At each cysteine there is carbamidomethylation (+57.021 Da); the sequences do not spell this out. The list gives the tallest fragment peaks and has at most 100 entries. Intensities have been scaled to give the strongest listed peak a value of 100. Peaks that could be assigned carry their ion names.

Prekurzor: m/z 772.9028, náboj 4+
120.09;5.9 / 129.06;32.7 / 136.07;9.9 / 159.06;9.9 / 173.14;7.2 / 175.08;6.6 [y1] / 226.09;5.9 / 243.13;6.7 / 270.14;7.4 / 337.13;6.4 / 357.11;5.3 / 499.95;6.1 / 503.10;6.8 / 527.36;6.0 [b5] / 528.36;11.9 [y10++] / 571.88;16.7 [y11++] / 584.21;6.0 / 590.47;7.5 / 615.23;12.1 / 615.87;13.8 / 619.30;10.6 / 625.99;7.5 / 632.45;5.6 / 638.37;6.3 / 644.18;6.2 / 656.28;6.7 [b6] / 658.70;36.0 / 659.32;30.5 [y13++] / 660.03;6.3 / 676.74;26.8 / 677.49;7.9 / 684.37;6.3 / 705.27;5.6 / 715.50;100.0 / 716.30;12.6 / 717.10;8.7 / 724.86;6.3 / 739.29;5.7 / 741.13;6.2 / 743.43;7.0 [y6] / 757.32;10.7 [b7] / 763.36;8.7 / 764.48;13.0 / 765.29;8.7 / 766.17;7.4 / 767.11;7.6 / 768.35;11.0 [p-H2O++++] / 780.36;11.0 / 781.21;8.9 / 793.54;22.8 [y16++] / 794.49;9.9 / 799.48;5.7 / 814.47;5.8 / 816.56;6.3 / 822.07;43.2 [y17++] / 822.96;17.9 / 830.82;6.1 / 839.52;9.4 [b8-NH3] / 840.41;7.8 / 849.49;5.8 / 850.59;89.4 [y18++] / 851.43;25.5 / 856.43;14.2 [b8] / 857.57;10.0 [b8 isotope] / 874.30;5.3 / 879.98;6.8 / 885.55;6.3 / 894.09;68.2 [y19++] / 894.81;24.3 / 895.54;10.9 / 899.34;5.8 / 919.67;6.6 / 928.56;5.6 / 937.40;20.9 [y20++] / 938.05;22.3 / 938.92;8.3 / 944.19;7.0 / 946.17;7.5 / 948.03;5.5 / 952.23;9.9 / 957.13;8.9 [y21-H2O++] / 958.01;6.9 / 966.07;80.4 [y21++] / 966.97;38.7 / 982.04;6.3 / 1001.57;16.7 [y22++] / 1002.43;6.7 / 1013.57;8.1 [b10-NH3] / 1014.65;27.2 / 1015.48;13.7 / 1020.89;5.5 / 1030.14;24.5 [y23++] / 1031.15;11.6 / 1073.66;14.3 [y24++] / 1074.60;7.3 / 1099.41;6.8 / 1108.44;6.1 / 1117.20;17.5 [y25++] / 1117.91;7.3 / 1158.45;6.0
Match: LKLDGETVSSGAGSSGGGVLSSSGSAPTTLRPR
Match confidence: 99%
PTMs: none | Calculated mass: 3087.5796 Da | Mass error: +0.8 ppm | Cleavages seen: 18 of 32 | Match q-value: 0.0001 | Residues whose order the peaks leave open: L1-G5, G18-L20, G24-P27, T28-P32

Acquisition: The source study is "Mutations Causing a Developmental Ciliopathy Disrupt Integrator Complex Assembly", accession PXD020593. The study covers Drosophila melanogaster and Homo sapiens. The sample: strain: S2. Protease: trypsin. Instrument = Orbitrap Fusion. Fragments were measured at unit resolution, so match them within 0.5 m/z.